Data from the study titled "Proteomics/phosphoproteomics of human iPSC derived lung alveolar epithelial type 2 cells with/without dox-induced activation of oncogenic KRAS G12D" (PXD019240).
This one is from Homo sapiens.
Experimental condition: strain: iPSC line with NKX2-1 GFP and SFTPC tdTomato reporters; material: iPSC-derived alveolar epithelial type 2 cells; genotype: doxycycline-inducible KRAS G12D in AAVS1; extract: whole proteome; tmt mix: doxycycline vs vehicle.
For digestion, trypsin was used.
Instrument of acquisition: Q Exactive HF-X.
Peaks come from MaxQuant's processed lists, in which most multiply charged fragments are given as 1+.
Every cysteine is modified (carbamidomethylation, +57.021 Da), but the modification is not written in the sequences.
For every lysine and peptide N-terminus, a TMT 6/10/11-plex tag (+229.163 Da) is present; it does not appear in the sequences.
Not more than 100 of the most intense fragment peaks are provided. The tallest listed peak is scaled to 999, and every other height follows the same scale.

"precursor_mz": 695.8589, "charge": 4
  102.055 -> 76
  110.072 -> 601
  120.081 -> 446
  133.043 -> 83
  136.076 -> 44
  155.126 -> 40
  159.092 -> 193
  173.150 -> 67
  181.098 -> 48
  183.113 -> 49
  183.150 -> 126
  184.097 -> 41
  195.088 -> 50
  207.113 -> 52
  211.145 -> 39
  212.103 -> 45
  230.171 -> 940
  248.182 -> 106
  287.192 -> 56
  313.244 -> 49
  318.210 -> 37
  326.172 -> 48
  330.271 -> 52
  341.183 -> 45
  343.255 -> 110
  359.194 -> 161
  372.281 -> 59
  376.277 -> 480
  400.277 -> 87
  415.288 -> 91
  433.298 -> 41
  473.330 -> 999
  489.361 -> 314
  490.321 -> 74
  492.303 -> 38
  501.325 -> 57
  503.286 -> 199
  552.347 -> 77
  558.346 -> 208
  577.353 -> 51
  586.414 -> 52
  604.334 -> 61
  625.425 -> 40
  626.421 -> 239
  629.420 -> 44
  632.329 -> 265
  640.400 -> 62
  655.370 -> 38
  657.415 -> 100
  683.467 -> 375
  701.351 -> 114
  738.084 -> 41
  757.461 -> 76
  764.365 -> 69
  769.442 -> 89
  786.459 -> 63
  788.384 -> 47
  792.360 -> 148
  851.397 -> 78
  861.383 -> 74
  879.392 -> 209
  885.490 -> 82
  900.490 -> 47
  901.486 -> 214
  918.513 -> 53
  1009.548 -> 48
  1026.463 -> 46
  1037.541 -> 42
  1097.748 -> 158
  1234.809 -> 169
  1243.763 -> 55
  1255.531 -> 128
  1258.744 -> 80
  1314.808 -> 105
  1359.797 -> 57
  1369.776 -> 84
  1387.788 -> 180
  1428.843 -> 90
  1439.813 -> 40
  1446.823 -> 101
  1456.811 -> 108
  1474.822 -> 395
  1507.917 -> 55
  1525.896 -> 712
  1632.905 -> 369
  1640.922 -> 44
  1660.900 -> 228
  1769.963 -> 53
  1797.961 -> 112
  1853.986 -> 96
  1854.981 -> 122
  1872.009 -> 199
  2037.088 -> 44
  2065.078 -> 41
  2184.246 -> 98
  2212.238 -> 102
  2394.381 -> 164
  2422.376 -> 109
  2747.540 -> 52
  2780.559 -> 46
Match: LCECSFNDPNAKEMHLK
Certainty: 0.99
Mods: only the fixed ones
Elemental formula: C111[13C]12H197N28[15N]3O35S3
Bonds covered: 15 of 16
Protein: Zinc finger RNA-binding protein (ZFR, Q96KR1)
Location: 586-602
Species: Homo sapiens
Order taken from the database: K12-E13
Matched peaks: 102.055 is imm E | 110.072 is imm H | 120.081 is imm F | 133.043 is imm C(cam) | 230.171 is tag ion | 343.255 is b1+ | 376.277 is y1+ | 489.361 is y2+ | 503.286 is b2+ | 558.346 is int AKE | 604.334 is a3+ | 626.421 is y3+ | 632.329 is b3+ | 640.400 is int PNAK | 757.461 is y4+ | 764.365 is a4+ | 769.442 is int PNAKE | 792.360 is b4+ | 851.397 is a5+ | 861.383 is b5-H2O+ | 879.392 is b5+ | 1026.463 is b6+ | 1243.763 is y6+ | 1255.531 is b8+ | 1314.808 is y7+ | 1428.843 is y8+ | 1525.896 is y9+ | 1640.922 is y10+